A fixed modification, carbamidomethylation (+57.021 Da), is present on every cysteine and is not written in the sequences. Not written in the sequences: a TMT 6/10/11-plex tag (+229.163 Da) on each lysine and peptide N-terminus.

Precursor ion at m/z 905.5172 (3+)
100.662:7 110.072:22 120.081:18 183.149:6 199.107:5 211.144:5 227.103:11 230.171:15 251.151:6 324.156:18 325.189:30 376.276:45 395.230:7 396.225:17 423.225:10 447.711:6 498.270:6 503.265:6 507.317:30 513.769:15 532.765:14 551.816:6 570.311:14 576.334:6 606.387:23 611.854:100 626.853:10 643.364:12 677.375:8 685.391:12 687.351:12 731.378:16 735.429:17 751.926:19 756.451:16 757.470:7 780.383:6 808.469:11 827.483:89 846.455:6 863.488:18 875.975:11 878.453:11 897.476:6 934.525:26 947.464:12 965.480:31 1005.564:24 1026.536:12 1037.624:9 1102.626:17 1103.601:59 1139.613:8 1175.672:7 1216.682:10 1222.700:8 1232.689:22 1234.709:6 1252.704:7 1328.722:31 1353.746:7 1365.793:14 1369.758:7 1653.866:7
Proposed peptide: VAAGDLAPINAFIGGLAAQEVMK
Reliability: 0.99
Molecular formula: C117[13C]8H206N28[15N]2O34S | Monoisotopic mass: 2713.5243 Da | Intensity explained: 41% | Cleavages seen: 15 of 22 | From protein: Ubiquitin-like modifier-activating enzyme 1 (Uba1, Q5U300) | Location: 389-411 | Protein's organism: Rattus norvegicus | Measured neutral mass: 2713.530 Da | Peptide ends: one end was not made by the enzyme | Order taken from the database: V1-D5, P8-I9, N10-A11, G15-L16
Fragment matches: [(376.276, "y1"), (507.317, "y2"), (606.387, "y3"), (735.429, "y4"), (863.488, "y5"), (934.525, "y6"), (1005.564, "y7"), (1175.672, "y9"), (1232.689, "y10"), (643.364, "b5"), (756.451, "b6"), (827.483, "b7"), (1037.624, "b9"), (1222.700, "b11"), (1369.758, "b12"), (846.455, "y5-NH3"), (325.189, "int(PIN)"), (396.225, "int(APIN)"), (120.081, "immonium F"), (230.171, "tag ion")]

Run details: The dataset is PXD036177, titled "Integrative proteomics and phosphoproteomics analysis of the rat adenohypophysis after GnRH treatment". The sample originates from Rattus norvegicus. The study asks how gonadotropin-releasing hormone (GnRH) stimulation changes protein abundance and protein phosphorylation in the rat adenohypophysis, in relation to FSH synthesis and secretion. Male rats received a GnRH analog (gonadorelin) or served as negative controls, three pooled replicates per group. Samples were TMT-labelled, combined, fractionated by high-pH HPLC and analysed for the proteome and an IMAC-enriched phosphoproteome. Sample conditions: material: adenohypophysis; multiplexed conditions: negative control and GnRH (gonadorelin) treated. Enzyme: trypsin. Note that the data were acquired on Q Exactive HF with HCD fragmentation.